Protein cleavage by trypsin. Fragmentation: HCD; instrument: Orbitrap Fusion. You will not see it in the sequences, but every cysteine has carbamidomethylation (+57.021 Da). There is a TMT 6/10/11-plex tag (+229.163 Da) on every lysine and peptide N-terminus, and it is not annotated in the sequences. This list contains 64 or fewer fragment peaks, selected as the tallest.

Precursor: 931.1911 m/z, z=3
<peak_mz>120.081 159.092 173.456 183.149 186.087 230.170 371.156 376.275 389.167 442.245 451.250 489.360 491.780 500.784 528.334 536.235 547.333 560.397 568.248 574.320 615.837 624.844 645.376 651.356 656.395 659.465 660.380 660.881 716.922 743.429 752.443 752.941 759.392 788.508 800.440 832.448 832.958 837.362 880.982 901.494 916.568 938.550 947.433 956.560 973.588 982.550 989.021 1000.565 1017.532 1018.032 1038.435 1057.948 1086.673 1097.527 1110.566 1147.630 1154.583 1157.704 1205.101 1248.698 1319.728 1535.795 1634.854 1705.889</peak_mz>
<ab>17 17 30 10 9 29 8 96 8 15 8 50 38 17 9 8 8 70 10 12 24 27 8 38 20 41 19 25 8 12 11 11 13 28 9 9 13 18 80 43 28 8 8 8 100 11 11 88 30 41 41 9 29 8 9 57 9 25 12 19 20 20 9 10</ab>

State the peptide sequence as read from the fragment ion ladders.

Neutral mass 2790.551 Da (precursor m/z 931.1911, 3+).

The y ladder begins at 19.018 (water plus a proton) and is read from the C-terminus:
y1 376.275: +357.257 = K(+229.16)
y2 489.360: +113.085 = L/I
y3 560.397: +71.037 = A
y4 659.465: +99.068 = V
y5 788.508: +129.043 = E
y6 916.568: +128.060 = Q
y7 973.588: +57.020 = G
y8 1086.673: +113.085 = L/I
y9 1157.704: +71.031 = A
Step from the final y ion to the whole peptide (MH+): 1633.85 = a gap of unknown composition

We read the b series from the N-terminus, starting from a proton (1.007):
b? 528.334: +527.327 = a gap of unknown composition
b? 656.395: +128.061 = a mass that would fit Q, or A + G
b? 743.429: +87.034 = S
b? 800.440: +57.011 = G
b? 901.494: +101.054 = T
b? 1000.565: +99.071 = V
b? 1147.630: +147.065 = F
b? 1319.728: +172.098 = a mass that would fit A + T
b? 1535.795: +216.067 = a mass that would fit D + T, or E + S
b? 1634.854: +99.059 = V
b? 1705.889: +71.035 = A

Partial sequence: <gap 527.327><gap 128.061>SGTVF<gap 172.098><gap 216.067>VALGQEVALK. I and L are not distinguished.

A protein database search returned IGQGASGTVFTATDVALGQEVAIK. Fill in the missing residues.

Gap 527.327 -> (+229.16)-IGQ (527.327)
Gap 128.061 -> GA (128.059)
Gap 172.098 -> TA (172.085)
Gap 216.067 -> TD (216.075)
Calculated mass 2790.553 Da; observed 2790.551 Da.

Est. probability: 0.99
Peak labels: 120.081 -> F immonium; 186.087 -> int GQ; 230.170 -> whole tag; 376.275 -> y1; 389.167 -> int TATD; 489.360 -> y2; 528.334 -> b3; 560.397 -> y3; 656.395 -> b5; 659.465 -> y4; 743.429 -> b6; 788.508 -> y5; 800.440 -> b7; 901.494 -> b8; 916.568 -> y6; 956.560 -> y7-NH3; 973.588 -> y7; 982.550 -> b9-H2O; 1000.565 -> b9; 1086.673 -> y8; 1147.630 -> b10; 1157.704 -> y9; 1319.728 -> b12; 1535.795 -> b14; 1634.854 -> b15; 1705.889 -> b16